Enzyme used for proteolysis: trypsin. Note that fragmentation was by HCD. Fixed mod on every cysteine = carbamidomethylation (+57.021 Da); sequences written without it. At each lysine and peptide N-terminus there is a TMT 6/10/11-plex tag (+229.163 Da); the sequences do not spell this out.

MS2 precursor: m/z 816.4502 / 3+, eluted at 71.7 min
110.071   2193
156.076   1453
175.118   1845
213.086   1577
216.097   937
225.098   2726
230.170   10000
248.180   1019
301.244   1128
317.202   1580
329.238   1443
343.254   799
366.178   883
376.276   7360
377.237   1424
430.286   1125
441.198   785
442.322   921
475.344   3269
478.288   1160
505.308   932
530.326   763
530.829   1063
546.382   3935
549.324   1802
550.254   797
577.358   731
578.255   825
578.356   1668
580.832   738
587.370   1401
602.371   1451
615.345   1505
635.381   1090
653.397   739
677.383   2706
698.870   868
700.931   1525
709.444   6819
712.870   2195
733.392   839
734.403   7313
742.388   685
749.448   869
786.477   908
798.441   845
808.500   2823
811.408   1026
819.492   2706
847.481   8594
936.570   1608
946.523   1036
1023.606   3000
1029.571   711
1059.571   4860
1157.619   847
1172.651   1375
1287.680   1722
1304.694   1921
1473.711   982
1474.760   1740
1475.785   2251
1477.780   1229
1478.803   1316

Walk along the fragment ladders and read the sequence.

Given a precursor m/z of 816.4502 and a charge of 3+, the neutral mass equals 2446.329 Da.

y series read C-terminus first; origin at water plus a proton (19.018):
y1 376.276: +357.258 = K(+229.16)
y2 475.344: +99.068 = V
y3 546.382: +71.038 = A
y4 709.444: +163.062 = Y
y6 936.570: +227.126 = a gap that fits A + R, or L/I + N, or Q + V (order open)
y7 1023.606: +87.036 = S
From the final y ion to the full peptide (MH+): 1423.73 = a gap that this step does not resolve

From the N-terminus, the b series, with one proton (1.007) as its origin:
b1 377.237: +376.230 = F with the terminal +229.16
b2 478.288: +101.051 = T
b3 549.324: +71.036 = A
b4 677.383: +128.059 = Q
b5 734.403: +57.020 = G
b6 847.481: +113.078 = L/I
b8 1059.571: +212.090 = a gap that fits D + P (order open)
b9 1172.651: +113.080 = L/I
b10 1287.680: +115.029 = possibly D

Joining the ladders at b 1287.680 and y 1023.606: 137.06 = H

Partial sequence: FTAQGL<gap 212.090>L<gap 115.029>HS<gap 227.126>YAVK. L stands for leucine or isoleucine, which have the same mass.

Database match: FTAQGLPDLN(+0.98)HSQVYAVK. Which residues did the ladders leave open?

212.090 = PD (calculated 212.080)
115.029 = N(+0.98) (calculated 115.027)
227.126 = QV (calculated 227.127)
The whole peptide comes to 2446.326 Da, against 2446.329 measured.

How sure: confident, 99%
Labelled peaks: 110.071 H immonium, 213.086 int PD, 216.097 int SQ, 225.098 int HS, 230.170 intact tag, 366.178 int LN(+0.98)H, 376.276 y1, 377.237 b1, 441.198 int PDLN(+0.98), 475.344 y2, 478.288 b2, 546.382 y3, 549.324 b3, 578.255 int PDLN(+0.98)H, 580.832 y8++, 677.383 b4, 709.444 y4, 712.870 b11++, 734.403 b5, 811.408 b13-H2O++, 819.492 a6, 847.481 b6, 936.570 y6, 1023.606 y7, 1059.571 b8, 1172.651 b9, 1287.680 b10